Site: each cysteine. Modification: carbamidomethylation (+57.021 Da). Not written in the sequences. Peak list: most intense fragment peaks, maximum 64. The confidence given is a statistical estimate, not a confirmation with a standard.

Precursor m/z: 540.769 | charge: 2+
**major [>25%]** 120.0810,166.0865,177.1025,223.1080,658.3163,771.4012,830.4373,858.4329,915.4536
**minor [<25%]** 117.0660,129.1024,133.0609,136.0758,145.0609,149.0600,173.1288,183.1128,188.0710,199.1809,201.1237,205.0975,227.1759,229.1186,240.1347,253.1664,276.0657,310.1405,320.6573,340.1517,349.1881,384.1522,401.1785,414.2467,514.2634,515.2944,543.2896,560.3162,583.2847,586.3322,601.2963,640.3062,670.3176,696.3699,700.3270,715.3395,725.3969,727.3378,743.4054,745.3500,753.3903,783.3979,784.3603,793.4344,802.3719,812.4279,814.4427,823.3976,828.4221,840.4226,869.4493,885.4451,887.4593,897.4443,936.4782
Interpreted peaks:
mz,ion
166.09,y1
223.11,y2
310.14,y3
823.40,y7
936.48,y8
145.06,b2
414.25,b4
543.29,b5
658.32,b6
771.40,b7
858.43,b8
915.45,b9
205.10,y2-H2O
240.13,b3-H2O
640.31,b6-H2O
320.66,b6-H2O++
753.39,b7-H2O
840.42,b8-H2O
897.44,b9-H2O
117.07,a2
515.29,a5
743.41,a7
830.44,a8
887.46,a9
173.13,internal SI-CO
183.11,internal SI-H2O
201.12,internal SI
229.12,internal DL
401.18,internal RED
514.26,internal IRED
120.08,immonium F
Likeliest peptide: GSIREDLSGF
Posterior probability: 99%
Mods: none | Theoretical neutral mass: 1079.5247 Da | Matched intensity: 82% | Protein: Protein BCCIP homolog (ZK1127.4, Q23402) | Organism: Caenorhabditis elegans | Stretches of unproven order: G1-S2

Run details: Sample: Caenorhabditis elegans. The sample: strain: syp-4::ha(ie29); gfp::cosa-1(meIs8); genotype: HA-tagged SYP-4, GFP-tagged COSA-1; material: meiotic nuclei from germline; time: young adult (48 hours after L1); medium: peptone-enriched nematode growth medium with E. coli OP50; treatment: bait: anti-HA antibody (SYP-4::HA); extract: anti-HA immunoprecipitation, in-gel digestion. Proteins were cut into peptides with chymotrypsin.